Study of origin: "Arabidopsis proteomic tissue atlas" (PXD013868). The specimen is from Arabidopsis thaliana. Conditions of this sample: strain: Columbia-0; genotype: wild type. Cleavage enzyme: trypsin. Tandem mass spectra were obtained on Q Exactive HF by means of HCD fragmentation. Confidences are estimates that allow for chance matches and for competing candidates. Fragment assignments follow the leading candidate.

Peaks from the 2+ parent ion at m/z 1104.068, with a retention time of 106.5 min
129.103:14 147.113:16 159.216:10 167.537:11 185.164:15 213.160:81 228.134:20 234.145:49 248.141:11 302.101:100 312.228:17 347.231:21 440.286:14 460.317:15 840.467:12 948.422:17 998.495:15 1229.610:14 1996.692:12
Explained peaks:
* 147.11 = y1
* 234.15 = y2
* 347.23 = y3
* 460.32 = y4
* 213.16 = b2
* 312.23 = b3
* 440.29 = b4
* 129.10 = y1-18
* 185.16 = a2
* 228.13 = int VQ
Rank 1: VLVQFEDFANHNAFDLLSK
Estimated confidence: good
Calculated mass: 2206.1059 Da; Explained intensity: 56%; Species: Arabidopsis thaliana; Observed mass: 2206.121 Da